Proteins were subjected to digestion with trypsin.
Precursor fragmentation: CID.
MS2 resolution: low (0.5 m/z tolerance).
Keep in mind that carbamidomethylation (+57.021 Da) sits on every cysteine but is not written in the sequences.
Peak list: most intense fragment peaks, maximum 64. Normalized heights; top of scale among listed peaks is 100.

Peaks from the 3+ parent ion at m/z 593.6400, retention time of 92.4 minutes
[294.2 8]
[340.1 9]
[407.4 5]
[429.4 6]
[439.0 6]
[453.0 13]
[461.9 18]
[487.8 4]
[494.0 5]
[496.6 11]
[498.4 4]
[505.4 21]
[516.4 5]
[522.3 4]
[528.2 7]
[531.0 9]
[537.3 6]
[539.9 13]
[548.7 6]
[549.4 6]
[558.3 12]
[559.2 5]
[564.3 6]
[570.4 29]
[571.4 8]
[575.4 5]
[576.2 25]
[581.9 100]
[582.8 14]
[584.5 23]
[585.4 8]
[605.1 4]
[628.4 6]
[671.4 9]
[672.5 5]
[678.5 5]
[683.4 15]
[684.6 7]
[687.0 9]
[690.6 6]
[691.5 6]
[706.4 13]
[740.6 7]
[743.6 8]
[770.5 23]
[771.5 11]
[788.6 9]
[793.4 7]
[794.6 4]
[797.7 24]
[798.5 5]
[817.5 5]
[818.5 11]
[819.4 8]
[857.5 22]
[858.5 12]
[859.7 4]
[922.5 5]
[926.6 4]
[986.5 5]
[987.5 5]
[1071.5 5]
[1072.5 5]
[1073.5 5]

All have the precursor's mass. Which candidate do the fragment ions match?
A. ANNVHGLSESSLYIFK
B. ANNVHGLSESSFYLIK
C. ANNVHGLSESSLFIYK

Answer: A

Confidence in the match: near certain
Ion assignments:
294.2,y2
407.4,y3
453.0,b9-H2O²⁺
461.9,b9²⁺
505.4,b10²⁺
537.3,y9²⁺
539.9,b11-H2O²⁺
570.4,y4
571.4,y4+i
575.4,b6-H2O
576.2,b6-NH3
683.4,y5
684.6,y5+i
687.0,b13²⁺
706.4,b7
740.6,y13²⁺
743.6,b14²⁺
770.5,y6
771.5,y6+i
788.6,y14-H2O²⁺
793.4,b8
797.7,y14²⁺
857.5,y7
858.5,y7+i
922.5,b9
986.5,y8